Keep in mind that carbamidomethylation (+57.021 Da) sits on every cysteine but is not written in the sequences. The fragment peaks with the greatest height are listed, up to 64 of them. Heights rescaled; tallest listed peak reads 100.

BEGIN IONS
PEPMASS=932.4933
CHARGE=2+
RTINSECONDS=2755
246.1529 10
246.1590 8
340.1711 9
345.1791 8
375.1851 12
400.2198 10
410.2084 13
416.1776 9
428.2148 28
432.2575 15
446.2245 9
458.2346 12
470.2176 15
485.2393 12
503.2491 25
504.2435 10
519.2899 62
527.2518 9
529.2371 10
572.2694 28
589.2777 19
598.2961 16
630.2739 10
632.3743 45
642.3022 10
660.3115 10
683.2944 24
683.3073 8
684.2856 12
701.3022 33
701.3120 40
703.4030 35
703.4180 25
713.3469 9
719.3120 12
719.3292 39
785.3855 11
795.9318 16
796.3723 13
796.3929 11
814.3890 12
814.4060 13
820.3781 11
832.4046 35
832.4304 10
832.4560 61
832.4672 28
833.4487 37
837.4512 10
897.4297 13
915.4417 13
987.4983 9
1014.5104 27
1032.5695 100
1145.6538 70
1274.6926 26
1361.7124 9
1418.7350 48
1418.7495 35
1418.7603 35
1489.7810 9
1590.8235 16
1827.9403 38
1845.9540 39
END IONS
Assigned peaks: 1032.5695 = y10, 1145.6538 = y11, 519.2899 = y5, 832.4560 = y8, 632.3743 = y6, 701.3120 = b8-H2O, 719.3292 = b8, 832.4046 = b9, 1418.7495 = y14, 703.4030 = y7, 428.2148 = b5-H2O, 572.2694 = b7-H2O, 1014.5104 = b11-H2O, 1274.6926 = y12, 503.2491 = b6, 1590.8235 = y16, 795.9318 = y16^2+, 432.2575 = y4, 915.4417 = b10-H2O, 375.1851 = b4, 814.3890 = b9-H2O, 485.2393 = b6-H2O, 837.4512 = y17-H2O^2+, 1489.7810 = y15, 1361.7124 = y13, 446.2245 = b5, 246.1590 = y2, 345.1791 = int. SSVA
Proposed sequence: ATTTAGSEITVEALSSVAR
Probability: 99%
Calculated mass: 1862.9585 Da; Share of listed intensity explained: 57%; Cleavages seen: 13 of 18; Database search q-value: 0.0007; Neutral mass: 1862.972 Da

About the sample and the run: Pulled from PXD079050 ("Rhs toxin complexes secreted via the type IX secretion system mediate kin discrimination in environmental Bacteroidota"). Sampled organism(s): Chryseobacterium nematophagum. Conditions of this sample: material: culture supernatant (secreted proteins); genotype: wild type; time: overnight culture; extract: TCA precipitation. The enzyme used for digestion was trypsin. Instrument of acquisition: timsTOF HT.